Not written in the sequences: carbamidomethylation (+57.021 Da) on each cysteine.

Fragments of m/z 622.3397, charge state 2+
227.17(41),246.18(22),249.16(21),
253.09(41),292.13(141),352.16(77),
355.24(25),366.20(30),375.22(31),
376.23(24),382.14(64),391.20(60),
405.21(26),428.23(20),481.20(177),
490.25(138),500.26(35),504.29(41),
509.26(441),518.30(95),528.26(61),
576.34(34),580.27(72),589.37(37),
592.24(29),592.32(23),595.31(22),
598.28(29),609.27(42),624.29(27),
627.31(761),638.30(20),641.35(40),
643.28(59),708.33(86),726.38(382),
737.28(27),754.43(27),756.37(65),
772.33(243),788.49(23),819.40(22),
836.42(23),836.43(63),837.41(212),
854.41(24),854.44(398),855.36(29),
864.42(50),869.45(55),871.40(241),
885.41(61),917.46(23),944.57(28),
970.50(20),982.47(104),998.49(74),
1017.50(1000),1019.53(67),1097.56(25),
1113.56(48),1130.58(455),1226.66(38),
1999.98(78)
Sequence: IIYQVHDEVK, probability 0.99
Mods: none; Chemical formula: C57H90N14O17; Share of listed intensity explained: 72%; Bond coverage: 9 of 9; Observed mass: 1242.665 Da; Stretches of unproven order: none
Marked peaks:
246.18 y2
375.22 y3
490.25 y4
627.31 y5
726.38 y6
854.44 y7
1017.50 y8
509.26 y8++
1130.58 y9
227.17 b2
518.30 b4
754.43 b6
869.45 b7
998.49 b8
1097.56 b9
836.42 y7-H2O
837.41 y7-NH3
1113.56 y9-NH3
970.50 a8
292.13 int. YQ
352.16 int. VHD
382.14 int. HDE
391.20 int. YQV
405.21 int. IYQ
481.20 int. VHDE
504.29 int. IYQV
528.26 int. YQVH

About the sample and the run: organism=Adineta vaga. Sample conditions: material: whole animal soluble protein extract. Proteins were subjected to digestion with trypsin. The instrument in this experiment was timsTOF Pro.